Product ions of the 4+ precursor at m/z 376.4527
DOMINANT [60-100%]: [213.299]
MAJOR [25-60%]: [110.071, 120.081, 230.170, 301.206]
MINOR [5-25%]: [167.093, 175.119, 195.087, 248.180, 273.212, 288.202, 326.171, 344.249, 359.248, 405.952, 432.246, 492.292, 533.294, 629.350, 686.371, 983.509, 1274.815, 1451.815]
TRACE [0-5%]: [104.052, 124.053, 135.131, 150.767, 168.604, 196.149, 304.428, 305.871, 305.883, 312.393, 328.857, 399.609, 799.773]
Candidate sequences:
* (tmt)-AMTFHGHGFLR [0.99]
Mods: a TMT 6/10/11-plex tag on the N-terminus
Explained intensity: 57%
Cleavages seen: 8 of 10
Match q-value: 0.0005
Taxon: Homo sapiens
Observed mass: 1501.782 Da
Order not fixed by the main ion series: F4-H5, G8-F9
Matched peaks:
104.052,imm(M)
110.071,imm(H)
120.081,imm(F)
167.093,internal-HG-CO
175.119,y1
195.087,internal-HG
230.170,whole tag
273.212,a1
288.202,y2
301.206,b1
432.246,b2
492.292,y4
533.294,b3
629.350,y5
686.371,y6

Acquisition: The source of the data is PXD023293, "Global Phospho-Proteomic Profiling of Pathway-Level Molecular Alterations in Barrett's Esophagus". The origin of the sample is Homo sapiens. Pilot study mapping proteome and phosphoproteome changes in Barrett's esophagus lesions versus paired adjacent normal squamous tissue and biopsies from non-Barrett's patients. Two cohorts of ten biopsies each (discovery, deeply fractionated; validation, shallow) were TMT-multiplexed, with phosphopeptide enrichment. The sample: material: esophageal biopsy; multiplexed: Barrett's esophagus, paired adjacent normal and non-Barrett's control biopsies. The proteins underwent trypsin digestion. The instrument was Q Exactive HF-X. Multiply charged fragments may be listed at their singly charged m/z, since the data were charge-deconvoluted.